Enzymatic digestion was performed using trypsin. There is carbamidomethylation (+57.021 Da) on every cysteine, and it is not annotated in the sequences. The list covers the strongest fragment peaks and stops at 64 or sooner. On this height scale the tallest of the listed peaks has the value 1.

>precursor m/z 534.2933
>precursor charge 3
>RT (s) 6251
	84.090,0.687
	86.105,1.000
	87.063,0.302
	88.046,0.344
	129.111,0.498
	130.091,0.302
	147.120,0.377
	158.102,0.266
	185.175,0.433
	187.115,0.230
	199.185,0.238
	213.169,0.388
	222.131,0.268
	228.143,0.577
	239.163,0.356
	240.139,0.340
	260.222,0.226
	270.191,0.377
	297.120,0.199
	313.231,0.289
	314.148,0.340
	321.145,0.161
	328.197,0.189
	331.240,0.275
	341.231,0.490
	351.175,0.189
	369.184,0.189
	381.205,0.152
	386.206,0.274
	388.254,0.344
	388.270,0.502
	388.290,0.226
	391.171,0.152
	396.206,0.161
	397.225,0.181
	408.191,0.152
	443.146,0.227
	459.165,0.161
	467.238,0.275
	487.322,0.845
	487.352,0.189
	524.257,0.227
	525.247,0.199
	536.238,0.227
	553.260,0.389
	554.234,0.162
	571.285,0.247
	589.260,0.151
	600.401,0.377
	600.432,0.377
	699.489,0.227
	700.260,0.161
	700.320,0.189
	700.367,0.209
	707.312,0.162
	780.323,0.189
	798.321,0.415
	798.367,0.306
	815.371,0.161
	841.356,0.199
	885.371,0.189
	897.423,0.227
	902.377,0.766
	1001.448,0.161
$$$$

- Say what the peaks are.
  y5 487.322, b8 902.377, y6 600.401, y4 388.254, b3 314.148, y3 331.240, b5 571.285, y7 699.489, b3-NH3 297.120, int(AQK) 328.197, b6 700.320, b8-NH3 885.371, b9 1001.448

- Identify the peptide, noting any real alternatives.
  * NAQKEESDVLVGAIK, very strong, 99%

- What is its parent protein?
  Glutamyl-tRNA reductase (hemA, P56125, Helicobacter pylori), residues 409 to 423.

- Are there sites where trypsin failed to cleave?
  n = 1; after K4.